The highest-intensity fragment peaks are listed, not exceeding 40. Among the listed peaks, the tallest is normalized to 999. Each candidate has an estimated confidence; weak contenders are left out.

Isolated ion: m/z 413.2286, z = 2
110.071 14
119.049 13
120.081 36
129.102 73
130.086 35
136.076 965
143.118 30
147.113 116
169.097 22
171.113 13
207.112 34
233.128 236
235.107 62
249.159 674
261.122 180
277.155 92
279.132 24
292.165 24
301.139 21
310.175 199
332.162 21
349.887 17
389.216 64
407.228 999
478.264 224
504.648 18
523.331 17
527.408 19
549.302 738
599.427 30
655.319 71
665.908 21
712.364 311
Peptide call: LYAAPYK
Estimated confidence: 99%
Alternative assignments: nothing close
Elemental formula: C41H60N8O10
Mass error: -0.7 ppm
Matched intensity: 94%
From protein: Glycolipid transfer protein (GLTP, Q9NZD2)
Location: 152-158
Species: Homo sapiens
Precursor neutral mass: 824.443 Da
Residues whose order the peaks leave open: none
Identified fragments:
147.113  y1
310.175  y2
407.228  y3
478.264  y4
549.302  y5
712.364  y6
277.155  b2
129.102  y1-H2O
130.086  y1-NH3
292.165  y2-H2O
389.216  y3-H2O
249.159  a2
169.097  internal-AP
207.112  internal-YA-CO
233.128  internal-PY-CO
235.107  internal-YA
261.122  internal-PY
332.162  internal-APY
136.076  imm. Y

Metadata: Sample source (organism): Homo sapiens. Method used for fragmentation: HCD.